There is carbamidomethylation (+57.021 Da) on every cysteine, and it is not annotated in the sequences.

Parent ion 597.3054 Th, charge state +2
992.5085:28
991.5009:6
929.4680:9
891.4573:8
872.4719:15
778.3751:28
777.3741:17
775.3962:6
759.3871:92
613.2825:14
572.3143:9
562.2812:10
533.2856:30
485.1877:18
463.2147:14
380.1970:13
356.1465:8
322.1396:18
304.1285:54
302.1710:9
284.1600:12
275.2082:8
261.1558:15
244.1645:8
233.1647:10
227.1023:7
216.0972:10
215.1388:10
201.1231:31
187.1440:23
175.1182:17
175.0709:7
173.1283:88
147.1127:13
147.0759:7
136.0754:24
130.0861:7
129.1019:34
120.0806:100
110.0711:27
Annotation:
mz,ion
147.1127,y(1) +K
275.2082,y(2) +K
759.3871,y(6)
380.1970,y(6)++
872.4719,y(7) +L
175.0709,b(2) +SS
322.1396,b(3) +F
129.1019,y(1)-H2O
130.0861,y(1)-NH3
304.1285,b(3)-H2O
147.0759,a(2)
227.1023,int PE
356.1465,int PEE
485.1877,int PEEE
613.2825,int PEEEK
120.0806,F immonium
Proposed sequence: SSFLPEEEKK
Conf.: 99%
Formula: C53H84N12O19
Calculated monoisotopic mass: 1192.5976 Da
Precursor mass error: -1.1 ppm
Intensity explained: 48%
Backbone bonds with an ion: 5 of 9
Protein match: Adenosine deaminase (Ada, P03958)
Location: 332-341
Species: Mus musculus
Order not shown by the fragments: P5-E8
Probable second peptide in the scan: TVTISQVSDNK/2 at m/z 596.32, with b(2) 201.1231, y(2) 261.1558, b(3) 302.1710, y(4) 463.2147, y(5) 562.2812, y(7) 777.3741, y(9) 991.5009

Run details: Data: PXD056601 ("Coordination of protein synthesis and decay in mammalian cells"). Organism of origin: Mus musculus. Proteins were digested with trypsin. The fragmentation method was HCD, and the measurements were made on Orbitrap Exploris 480.